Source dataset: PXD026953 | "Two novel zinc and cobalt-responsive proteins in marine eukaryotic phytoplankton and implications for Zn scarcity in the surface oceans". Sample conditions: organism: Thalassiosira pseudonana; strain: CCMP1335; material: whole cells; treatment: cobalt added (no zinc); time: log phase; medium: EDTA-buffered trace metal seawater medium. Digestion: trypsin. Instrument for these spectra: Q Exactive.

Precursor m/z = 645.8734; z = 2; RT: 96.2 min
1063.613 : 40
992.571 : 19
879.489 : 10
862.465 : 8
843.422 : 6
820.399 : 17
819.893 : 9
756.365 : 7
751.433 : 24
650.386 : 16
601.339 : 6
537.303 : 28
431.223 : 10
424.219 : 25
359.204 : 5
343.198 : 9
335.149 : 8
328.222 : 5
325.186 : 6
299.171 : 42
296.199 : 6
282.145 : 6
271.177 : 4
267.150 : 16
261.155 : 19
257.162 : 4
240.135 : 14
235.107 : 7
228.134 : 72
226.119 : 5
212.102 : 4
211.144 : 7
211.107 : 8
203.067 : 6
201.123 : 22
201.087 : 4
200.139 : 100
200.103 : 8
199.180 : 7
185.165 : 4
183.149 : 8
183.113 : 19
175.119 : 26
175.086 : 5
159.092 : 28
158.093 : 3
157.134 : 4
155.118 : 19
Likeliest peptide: NLALQTLLYNK (confidence 0.99)
Mods: none
Elemental formula: C59H99N15O17
Calculated monoisotopic mass: 1289.7343 Da
Error: -1.6 ppm
Protein: Large ribosomal subunit protein uL4c (rpl4, A0T0X3)
Measured neutral mass: 1289.732 Da
Residues whose order the peaks leave open: N1-L2, N10-K11
Interpreted peaks: a2 (200.14) | b2-17 (211.11) | b2 (228.13) | y2 (261.16) | a3 (271.18) | b3-17 (282.15) | b3 (299.17) | int(LQT-18) (325.19) | int(TLL) (328.22) | int(LQT) (343.20) | y3 (424.22) | y4 (537.30) | y5 (650.39) | y6 (751.43) | y7-17 (862.47) | y7 (879.49) | y8 (992.57) | y9 (1063.61)